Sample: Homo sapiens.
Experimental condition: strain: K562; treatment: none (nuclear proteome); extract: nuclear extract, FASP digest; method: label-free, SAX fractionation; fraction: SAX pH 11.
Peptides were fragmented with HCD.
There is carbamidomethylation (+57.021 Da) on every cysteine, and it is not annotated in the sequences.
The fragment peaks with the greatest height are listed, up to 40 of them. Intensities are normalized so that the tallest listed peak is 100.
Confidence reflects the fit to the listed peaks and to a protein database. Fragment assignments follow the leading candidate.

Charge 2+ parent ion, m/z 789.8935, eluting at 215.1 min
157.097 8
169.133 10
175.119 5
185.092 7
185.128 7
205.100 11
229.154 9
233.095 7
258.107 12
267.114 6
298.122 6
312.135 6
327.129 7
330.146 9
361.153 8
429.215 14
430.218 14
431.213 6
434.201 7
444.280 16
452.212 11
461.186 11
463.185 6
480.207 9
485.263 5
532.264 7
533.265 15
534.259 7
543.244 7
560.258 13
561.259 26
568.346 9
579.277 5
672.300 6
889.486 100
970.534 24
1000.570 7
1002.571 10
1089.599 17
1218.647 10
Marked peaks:
| m/z | ion |
|---|---|
| 175.119 | y1 +R |
| 889.486 | y8 |
| 1002.571 | y9 +L |
| 1089.599 | y10 +S |
| 1218.647 | y11 +E |
| 233.095 | b2 +TM |
| 361.153 | b3 +Q |
| 672.300 | b6-18 |
| 205.100 | a2 |
Best match: TMQESLPSGIVNFR - 0.90
Mods: none; Calculated mass: 1577.7872 Da; Error: -9.3 ppm; Explained intensity: 36%; Bond coverage: 6 of 13; From protein: Telomere-associated protein RIF1 (RIF1, Q5UIP0); Protein positions: 1822-1835; Species: Homo sapiens